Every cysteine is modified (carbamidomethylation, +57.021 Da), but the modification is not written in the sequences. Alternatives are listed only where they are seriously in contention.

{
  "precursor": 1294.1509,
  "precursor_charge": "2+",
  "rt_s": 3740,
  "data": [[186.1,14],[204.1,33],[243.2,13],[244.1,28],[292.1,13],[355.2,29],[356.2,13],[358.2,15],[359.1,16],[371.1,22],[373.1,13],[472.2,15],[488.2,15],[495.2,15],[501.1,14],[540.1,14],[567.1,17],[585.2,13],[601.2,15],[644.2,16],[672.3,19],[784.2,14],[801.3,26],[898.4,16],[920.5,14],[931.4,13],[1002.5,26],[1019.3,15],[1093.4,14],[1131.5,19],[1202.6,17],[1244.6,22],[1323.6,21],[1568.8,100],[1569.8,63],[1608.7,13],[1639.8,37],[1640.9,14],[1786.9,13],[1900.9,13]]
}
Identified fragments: 359.1: y3 +LVK, 488.2: y4 +E, 601.2: y5 +L, 672.3: y6 +A, 1002.5: y9 +NSE, 1131.5: y10 +E, 1244.6: y11 +L, 1568.8: y14 +PNI, 1639.8: y15 +A, 1786.9: y16 +F, 1900.9: y18 +GG, 1019.3: b11, 540.1: b6-H2O, 784.2: b9-NH3, 931.4: b10-NH3, 358.2: a4, 920.5: a10, 801.3: b9 or y7, 1569.8: y14 isotope, 1640.9: y15 isotope
Likeliest peptide: ATNVGDEGGFAPNILENSEALELVK
Reliability: 99%
Modifications: none; Molecular formula: C112H179N29O41; Calculated mass: 2586.2813 Da; Error: +2.3 ppm; Protein match: Gamma-enolase (ENO2, P09104); Location: 204-228; Protein's organism: Homo sapiens; Neutral mass: 2586.287 Da; Termini: one end was not made by the enzyme; Stretches of unproven order: A1-E7, P12-I14, N17-E19, L23-K25

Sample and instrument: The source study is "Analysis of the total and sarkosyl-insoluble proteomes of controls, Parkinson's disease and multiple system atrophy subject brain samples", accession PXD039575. The sample derives from Homo sapiens. Conditions of this sample: material: post-mortem brain tissue. Digestion: trypsin. The peptide ions were fragmented by HCD; the mass spectrometer was Orbitrap Fusion Lumos. Expect fragment mass errors of up to 0.5 m/z.